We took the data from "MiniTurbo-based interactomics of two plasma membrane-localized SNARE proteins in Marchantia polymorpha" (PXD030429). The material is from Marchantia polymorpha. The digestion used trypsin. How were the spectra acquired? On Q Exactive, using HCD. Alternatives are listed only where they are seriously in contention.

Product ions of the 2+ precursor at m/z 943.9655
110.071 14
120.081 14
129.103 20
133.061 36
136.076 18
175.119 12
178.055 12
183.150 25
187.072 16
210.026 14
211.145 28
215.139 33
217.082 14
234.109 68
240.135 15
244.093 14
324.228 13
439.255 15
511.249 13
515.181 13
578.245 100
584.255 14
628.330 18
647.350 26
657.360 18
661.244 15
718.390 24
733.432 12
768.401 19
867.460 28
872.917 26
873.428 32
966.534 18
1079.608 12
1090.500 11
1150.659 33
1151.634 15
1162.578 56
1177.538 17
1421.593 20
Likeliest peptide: AAPLLDESDEQAPEVFR [near certain]
Modifications: none; Precursor mass error: +5.7 ppm; Bond coverage: 8 of 16; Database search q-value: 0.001
Peaks accounted for: y1 +R = 175.12, y5 = 647.35, y6 +A = 718.39, y9 +DEQ = 1090.50, y10 +S = 1177.54, y12 +DE = 1421.59, y15^2 +PLL = 872.92, b3 +AAP = 240.14, imm. F = 120.08